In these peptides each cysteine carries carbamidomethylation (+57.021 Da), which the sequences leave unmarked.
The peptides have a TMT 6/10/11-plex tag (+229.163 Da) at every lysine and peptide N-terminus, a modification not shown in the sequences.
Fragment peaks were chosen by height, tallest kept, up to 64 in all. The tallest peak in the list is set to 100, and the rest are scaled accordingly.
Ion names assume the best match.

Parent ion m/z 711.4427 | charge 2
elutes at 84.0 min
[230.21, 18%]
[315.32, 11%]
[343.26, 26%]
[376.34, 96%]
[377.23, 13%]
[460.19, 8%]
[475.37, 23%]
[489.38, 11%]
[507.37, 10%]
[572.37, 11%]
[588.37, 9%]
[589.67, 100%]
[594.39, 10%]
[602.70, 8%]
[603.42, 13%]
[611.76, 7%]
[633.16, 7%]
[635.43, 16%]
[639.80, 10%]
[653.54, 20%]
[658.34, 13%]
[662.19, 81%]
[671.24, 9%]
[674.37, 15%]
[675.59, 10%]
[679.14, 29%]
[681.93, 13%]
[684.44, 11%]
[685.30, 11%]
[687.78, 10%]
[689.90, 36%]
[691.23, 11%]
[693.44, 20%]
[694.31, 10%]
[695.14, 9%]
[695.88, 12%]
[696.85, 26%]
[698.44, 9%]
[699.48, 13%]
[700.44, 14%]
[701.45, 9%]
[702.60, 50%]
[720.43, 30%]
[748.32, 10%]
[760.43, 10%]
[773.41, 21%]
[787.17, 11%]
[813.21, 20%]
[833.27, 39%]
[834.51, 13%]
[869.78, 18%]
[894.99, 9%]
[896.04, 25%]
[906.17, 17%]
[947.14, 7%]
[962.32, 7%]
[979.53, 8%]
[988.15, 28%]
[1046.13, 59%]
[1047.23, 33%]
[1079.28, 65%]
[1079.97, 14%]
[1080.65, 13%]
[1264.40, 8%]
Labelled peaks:
mz,ion
376.34,y(1) +K
635.43,y(4) +STA
748.32,y(5) +I
1079.28,y(8) +PYA
343.26,b(1) +L
603.42,b(3) +PY
674.37,b(4) +A
315.32,a(1)
702.60,prec-H2O++
377.23,y(1) isotope
Top candidate: LPYAISTAK (0.90)
Molecular formula: C61[13C]8H114N12[15N]2O17
Cleavages seen: 5 of 8
Protein: Ras and Rab interactor 2 (RIN2, Q8WYP3)
Residues: 188-196
Observed mass: 1420.871 Da
Order not fixed by the main ion series: P2-Y3, S6-A8

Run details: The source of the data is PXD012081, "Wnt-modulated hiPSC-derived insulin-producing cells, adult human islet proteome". The sample is from Homo sapiens. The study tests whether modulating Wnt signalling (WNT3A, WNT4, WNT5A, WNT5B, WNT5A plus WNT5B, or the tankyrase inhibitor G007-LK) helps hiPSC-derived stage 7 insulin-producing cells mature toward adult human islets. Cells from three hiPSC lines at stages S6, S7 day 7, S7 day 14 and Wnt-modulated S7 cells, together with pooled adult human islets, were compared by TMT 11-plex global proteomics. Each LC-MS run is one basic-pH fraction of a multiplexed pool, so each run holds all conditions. Recorded for this sample: run type: fraction series; material: hiPSC-derived pancreatic endocrine cells and adult pancreatic islets (mixed in TMT pool); extract: basic pH reversed-phase peptide fraction. Digest: trypsin. The mass spectrometer used was Orbitrap Fusion, with CID as the fragmentation method. MS2 resolution: low (0.5 m/z tolerance).